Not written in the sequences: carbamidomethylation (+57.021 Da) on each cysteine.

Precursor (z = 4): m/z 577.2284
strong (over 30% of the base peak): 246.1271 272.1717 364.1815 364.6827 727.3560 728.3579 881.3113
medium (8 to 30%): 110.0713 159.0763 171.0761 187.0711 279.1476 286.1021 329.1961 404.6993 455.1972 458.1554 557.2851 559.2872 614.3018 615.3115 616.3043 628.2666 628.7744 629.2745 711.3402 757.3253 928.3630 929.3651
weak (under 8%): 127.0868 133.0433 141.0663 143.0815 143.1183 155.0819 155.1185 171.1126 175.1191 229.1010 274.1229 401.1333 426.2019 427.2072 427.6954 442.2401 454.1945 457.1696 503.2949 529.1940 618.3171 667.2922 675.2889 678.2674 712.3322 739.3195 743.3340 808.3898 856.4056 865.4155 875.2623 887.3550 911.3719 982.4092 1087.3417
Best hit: CLPGYHGYPDCHACACDPR
How sure: low, 60%
Close rivals: n/a
Observed mass: 2304.884 Da
Identified fragments: y1 +R (175.1191), y2 +P (272.1717), y17^3 (678.2674), b2 +CL (274.1229), a1 (133.0433), a2 (246.1271), internal PGYHGY (675.2889), imm. H (110.0713)

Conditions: Sample from Rattus norvegicus. Decellularized scaffolds trypsin-digested; peptides separated on EASY-nLC 1000 nano-UHPLC, NSI ionization, analysed label-free (4D) on Orbitrap Exploris 480. Experimental condition: material: decellularized polycaprolactone fiber reinforced biotube. The protein sample was treated with trypsin for digestion. Fragmented by HCD.